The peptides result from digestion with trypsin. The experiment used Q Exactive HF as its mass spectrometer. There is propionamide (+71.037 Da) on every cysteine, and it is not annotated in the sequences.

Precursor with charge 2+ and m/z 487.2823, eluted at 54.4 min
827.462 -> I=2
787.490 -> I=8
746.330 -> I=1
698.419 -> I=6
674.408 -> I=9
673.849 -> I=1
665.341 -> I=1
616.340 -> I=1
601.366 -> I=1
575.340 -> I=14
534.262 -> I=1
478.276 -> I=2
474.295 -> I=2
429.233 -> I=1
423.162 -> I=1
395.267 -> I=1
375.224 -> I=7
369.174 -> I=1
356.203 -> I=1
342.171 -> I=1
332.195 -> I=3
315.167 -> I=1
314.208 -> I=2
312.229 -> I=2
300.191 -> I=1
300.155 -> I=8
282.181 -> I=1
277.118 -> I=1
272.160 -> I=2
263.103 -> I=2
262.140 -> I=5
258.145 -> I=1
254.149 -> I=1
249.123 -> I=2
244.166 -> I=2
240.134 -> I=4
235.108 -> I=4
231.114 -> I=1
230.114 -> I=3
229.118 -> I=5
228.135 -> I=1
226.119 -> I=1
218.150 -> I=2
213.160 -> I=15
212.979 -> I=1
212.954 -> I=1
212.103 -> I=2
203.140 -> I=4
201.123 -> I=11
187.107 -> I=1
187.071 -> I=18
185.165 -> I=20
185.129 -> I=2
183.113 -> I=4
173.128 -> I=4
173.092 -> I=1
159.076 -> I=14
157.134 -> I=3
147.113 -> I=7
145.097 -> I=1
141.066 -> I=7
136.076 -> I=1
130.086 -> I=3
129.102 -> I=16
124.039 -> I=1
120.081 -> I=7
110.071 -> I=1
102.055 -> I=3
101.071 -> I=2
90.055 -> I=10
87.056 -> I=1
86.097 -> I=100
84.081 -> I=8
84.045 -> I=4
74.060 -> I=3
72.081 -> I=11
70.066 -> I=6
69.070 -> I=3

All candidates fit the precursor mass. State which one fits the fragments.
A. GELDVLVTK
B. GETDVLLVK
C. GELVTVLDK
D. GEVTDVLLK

Choice C (GELVTVLDK).

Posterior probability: 99%
Annotation: immonium V (72.081), immonium T (74.060), immonium E-H2O (84.045), immonium K-NH3 (84.081), immonium L/I (86.097), immonium E (102.055), y(1)-H2O (129.102), y(1)-NH3 (130.086), y(1) (147.113), a(2) (159.076), internal VT-CO (173.128), internal VT-H2O (183.113), internal LV-CO (185.165), b(2) (187.071), internal VT (201.123), internal LV (213.160), y(2) (262.140), a(3) (272.160), internal VTV-H2O (282.181), b(3) (300.155), internal VTV (300.191), internal LVT (314.208), y(3) (375.224), internal TVLD (429.233), y(4) (474.295), precursor-H2O++ (478.276), y(5) (575.340), y(6) (674.408), y(7) (787.490)
Likely interfering peptide: IDFEKEPLGVNAK [z=3] - y(2) (218.150), b(2) (229.118), y(3) (332.195), y(6) (601.366), y(7) (698.419), y(8) (827.462)